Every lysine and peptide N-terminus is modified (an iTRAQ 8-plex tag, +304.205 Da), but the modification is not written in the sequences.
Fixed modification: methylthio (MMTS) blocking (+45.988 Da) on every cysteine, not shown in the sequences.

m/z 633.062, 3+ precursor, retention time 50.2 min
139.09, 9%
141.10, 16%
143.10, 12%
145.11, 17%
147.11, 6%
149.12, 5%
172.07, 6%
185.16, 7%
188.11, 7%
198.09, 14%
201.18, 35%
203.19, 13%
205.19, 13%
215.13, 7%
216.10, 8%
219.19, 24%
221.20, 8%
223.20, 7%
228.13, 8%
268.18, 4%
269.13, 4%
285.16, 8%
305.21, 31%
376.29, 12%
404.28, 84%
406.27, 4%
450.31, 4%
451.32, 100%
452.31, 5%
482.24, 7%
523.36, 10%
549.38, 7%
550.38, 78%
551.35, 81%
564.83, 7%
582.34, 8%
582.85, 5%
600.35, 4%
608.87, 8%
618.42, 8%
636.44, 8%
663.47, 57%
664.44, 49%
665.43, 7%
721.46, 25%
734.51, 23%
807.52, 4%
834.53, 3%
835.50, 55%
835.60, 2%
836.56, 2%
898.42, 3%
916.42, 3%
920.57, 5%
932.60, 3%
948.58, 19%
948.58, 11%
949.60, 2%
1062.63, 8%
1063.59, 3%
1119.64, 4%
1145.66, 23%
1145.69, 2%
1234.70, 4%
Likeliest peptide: VFIGNLNTALVK
Confidence in the match: 0.95
Molecular formula: C74[13C]14H149N21[15N]2O22
Monoisotopic mass: 1896.1658 Da
Intensity explained: 67%
Labelled peaks:
172.07  GN internal
228.13  NL internal
285.16  IGN internal
305.21  whole tag
376.29  a1
404.28  b1
451.32  y1
523.36  a2
550.38  y2
551.35  b2
608.87  y9-NH3 2+
636.44  a3
663.47  y3
664.44  b3
721.46  b4
734.51  y4
835.50  b5
948.58  b6
949.60  y6
1062.63  b7
1145.66  b8-H2O
1234.70  b9

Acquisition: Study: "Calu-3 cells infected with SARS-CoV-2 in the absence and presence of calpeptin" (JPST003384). Source species: Homo sapiens. Experimental condition: strain: Calu-3; material: cells. Protein cleavage by trypsin. The instrument was TripleTOF 5600.